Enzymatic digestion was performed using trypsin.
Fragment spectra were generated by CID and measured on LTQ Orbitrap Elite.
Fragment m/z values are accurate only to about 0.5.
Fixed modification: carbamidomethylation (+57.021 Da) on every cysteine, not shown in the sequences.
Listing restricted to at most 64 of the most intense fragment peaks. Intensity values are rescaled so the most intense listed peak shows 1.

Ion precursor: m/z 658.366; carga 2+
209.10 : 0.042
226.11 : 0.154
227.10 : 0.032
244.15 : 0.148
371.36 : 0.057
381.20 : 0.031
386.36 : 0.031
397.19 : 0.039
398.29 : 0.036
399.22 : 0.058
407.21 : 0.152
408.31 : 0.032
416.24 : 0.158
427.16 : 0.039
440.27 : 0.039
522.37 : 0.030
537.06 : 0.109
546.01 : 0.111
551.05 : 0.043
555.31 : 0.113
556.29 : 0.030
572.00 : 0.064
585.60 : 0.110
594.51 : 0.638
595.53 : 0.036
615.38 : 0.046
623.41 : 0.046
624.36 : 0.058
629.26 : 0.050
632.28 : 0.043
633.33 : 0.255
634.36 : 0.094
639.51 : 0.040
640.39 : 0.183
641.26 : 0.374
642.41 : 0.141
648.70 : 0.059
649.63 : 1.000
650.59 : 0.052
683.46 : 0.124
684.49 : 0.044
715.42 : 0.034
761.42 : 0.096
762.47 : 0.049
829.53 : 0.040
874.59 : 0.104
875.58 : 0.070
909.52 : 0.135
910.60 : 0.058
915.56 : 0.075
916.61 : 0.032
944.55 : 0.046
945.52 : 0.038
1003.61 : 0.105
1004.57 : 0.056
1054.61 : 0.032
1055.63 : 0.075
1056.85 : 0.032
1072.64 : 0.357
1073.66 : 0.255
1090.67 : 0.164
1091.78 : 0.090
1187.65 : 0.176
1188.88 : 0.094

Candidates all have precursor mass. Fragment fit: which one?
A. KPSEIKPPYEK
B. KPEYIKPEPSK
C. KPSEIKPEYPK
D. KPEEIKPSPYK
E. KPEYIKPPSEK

Best fit: C
Matches (b and y ions) = 13 for A, 6 for B, 18 for C, 8 for D and 6 for E.

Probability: 0.99
Marked peaks: b2-NH3 (209.10); b2 (226.11); y2 (244.15); y6++ (381.20); y3 (407.21); y3 13C (408.31); b9++ or y9-H2O++ (537.06); y9++ (546.01); b5 (555.31); b5 13C (556.29); b10++ or y10-H2O++ (585.60); y10++ (594.51); y5-H2O (615.38); y5 (633.33); y5 13C (634.36); precursor-H2O++ (649.63); b6 (683.46); b6 13C (684.49); y6 (761.42); y7 (874.59); y7 13C (875.58); b8 (909.52); b8 13C (910.60); y8 (1003.61); y8 13C (1004.57); b9-H2O (1054.61); b9-NH3 (1055.63); b9 (1072.64); b9 13C (1073.66); y9 (1090.67); y9 13C (1091.78); y10 (1187.65)